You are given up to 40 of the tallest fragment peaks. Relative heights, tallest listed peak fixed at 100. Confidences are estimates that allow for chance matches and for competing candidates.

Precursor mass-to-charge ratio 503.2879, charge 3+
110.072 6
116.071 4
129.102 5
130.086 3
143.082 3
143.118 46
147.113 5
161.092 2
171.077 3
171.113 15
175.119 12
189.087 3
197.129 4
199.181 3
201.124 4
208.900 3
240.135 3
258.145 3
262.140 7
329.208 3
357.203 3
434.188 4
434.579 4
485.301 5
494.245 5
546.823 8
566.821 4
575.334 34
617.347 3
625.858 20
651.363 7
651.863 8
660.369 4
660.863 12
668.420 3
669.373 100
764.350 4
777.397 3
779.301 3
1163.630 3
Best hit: AVSTGGGGHVQLLRR
ID confidence: 0.90
Modified residues: none
Calculated mass: 1506.8379 Da
Error: +2.6 ppm
Bond coverage: 5 of 14
From protein: Polyunsaturated fatty acid lipoxygenase ALOX12 (ALOX12, P18054)
Residues: 417-431
Species: Homo sapiens
Annotated peaks:
H immonium: 110.072
a_2: 143.118
ST-CO internal: 161.092
ST-H2O internal: 171.077
b_2: 171.113
y_1: 175.119
ST internal: 189.087
b_3-H2O: 240.135
b_3: 258.145
y_10^2+: 546.823
y_11-NH3^2+: 566.821
y_11^2+: 575.334
y_12-NH3^2+: 617.347
y_12^2+: 625.858
y_13-H2O^2+: 660.369
y_13-NH3^2+: 660.863
y_5-NH3: 668.420
y_13^2+: 669.373

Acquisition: The sample is from Homo sapiens. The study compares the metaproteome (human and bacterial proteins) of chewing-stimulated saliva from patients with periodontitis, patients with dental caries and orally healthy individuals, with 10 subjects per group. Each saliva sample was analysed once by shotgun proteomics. The sample: material: stimulated saliva; extract: LysC and trypsin digest; method: nano-LC C18 reversed phase, Q Exactive HF, top12 DDA HCD. Digestion protease: trypsin. Tandem mass spectra were obtained by HCD.